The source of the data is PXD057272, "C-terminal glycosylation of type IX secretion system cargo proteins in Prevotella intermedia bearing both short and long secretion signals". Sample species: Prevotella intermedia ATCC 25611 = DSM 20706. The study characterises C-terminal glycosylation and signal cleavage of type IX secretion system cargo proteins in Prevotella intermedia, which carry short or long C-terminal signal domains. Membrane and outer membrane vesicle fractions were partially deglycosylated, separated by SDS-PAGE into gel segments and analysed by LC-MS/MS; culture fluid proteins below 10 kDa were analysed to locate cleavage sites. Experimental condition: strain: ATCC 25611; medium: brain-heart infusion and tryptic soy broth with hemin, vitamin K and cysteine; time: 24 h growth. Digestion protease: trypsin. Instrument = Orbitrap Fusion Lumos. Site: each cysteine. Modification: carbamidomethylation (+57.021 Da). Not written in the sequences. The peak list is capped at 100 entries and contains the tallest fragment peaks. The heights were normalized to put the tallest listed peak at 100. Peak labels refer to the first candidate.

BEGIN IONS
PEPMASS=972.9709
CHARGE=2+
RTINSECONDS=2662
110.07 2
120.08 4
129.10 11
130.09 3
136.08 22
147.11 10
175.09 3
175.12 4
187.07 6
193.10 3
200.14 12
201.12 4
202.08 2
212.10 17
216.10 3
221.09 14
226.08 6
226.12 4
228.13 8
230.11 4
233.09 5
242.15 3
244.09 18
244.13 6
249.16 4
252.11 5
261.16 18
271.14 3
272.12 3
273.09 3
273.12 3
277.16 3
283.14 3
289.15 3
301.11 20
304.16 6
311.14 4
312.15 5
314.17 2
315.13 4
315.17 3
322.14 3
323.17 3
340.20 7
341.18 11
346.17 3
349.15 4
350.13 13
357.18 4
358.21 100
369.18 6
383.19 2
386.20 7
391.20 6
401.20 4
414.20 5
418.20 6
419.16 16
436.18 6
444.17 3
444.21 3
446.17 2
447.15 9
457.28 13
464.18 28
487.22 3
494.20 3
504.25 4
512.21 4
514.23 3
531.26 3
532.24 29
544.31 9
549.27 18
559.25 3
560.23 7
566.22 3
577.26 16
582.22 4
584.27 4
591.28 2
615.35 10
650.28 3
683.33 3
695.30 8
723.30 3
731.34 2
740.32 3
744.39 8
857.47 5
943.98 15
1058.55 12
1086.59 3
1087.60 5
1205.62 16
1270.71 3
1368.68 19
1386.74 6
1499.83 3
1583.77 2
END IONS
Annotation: 147.11 -> y1 +K, 261.16 -> y2 +N, 358.21 -> y3 +P, 457.28 -> y4 +V, 544.31 -> y5 +S, 615.35 -> y6 +A, 744.39 -> y7 +E, 857.47 -> y8 +L, 1058.55 -> y10 +NS, 1205.62 -> y11 +F, 1368.68 -> y12 +Y, 221.09 -> b2 +YG, 350.13 -> b3 +E, 464.18 -> b4 +N, 577.26 -> b5 +I, 740.32 -> b6 +Y, 129.10 -> y1-H2O, 130.09 -> y1-NH3, 244.13 -> y2-NH3, 340.20 -> y3-H2O, 341.18 -> y3-NH3, 446.17 -> b4-H2O, 447.15 -> b4-NH3, 559.25 -> b5-H2O, 560.23 -> b5-NH3, 723.30 -> b6-NH3, 193.10 -> a2, 322.14 -> a3, 436.18 -> a4, 549.27 -> a5, 187.07 -> internal GE, 200.14 -> internal NI-CO, 201.12 -> internal SL, 202.08 -> internal NS, 212.10 -> internal PN, 216.10 -> internal EN-CO, 226.08 -> internal EN-H2O, 228.13 -> internal NI, 244.09 -> internal EN, 249.16 -> internal IY-CO, 277.16 -> internal IY, 283.14 -> internal YF-CO, 301.11 -> internal GEN, 311.14 -> internal YF, 314.17 -> internal LEA, 315.17 -> internal NSL, 349.15 -> internal FNS, 357.18 -> internal ENI, 391.20 -> internal NIY, 401.20 -> internal SLEA, 414.20 -> internal GENI, 444.21 -> internal NSLE, 512.21 -> internal YFNS, 120.08 -> imm F, 136.08 -> imm Y
Top candidate: YGENIYFNSLEASVPNK
Probability: 99%
Other candidates: none found
Calculated monoisotopic mass: 1943.9265 Da
Error: +0.4 ppm
Explained intensity: 72%
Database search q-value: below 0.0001
Neutral mass: 1943.927 Da
Residues the ladder does not order: Y1-G2, N8-S9